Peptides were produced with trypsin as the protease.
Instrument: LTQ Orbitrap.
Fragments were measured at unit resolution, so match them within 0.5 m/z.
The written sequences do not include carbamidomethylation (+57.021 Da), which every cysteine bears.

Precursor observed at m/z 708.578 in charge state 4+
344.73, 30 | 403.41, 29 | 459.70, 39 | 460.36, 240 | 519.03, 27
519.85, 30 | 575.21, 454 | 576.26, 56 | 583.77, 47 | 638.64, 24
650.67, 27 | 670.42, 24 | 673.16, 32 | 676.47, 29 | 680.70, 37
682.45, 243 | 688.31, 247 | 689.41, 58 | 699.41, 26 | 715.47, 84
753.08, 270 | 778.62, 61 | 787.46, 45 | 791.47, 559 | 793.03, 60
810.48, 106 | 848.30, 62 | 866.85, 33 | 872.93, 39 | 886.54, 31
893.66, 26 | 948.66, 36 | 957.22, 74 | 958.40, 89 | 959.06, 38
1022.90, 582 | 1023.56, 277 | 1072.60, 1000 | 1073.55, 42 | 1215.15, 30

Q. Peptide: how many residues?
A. 24 residues long.

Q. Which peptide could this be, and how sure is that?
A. KGHDEPEPFEFKTDEEEVIDGIDR
Assignment confidence: 0.99
Lower-ranked matches: none close

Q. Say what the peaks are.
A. 344.73 y_6++; 460.36 y_4+; 575.21 y_5+; 576.26 y_5+ iso1; 583.77 b_10++; 670.42 y_6-H2O+; 682.45 b_17+++; 688.31 y_6+; 689.41 y_6+ iso1; 715.47 b_18+++; 753.08 b_19+++; 787.46 y_7+; 791.47 b_20+++; 810.48 b_21+++; 958.40 b_16++; 1022.90 b_17++; 1072.60 b_18++; 1215.15 b_21++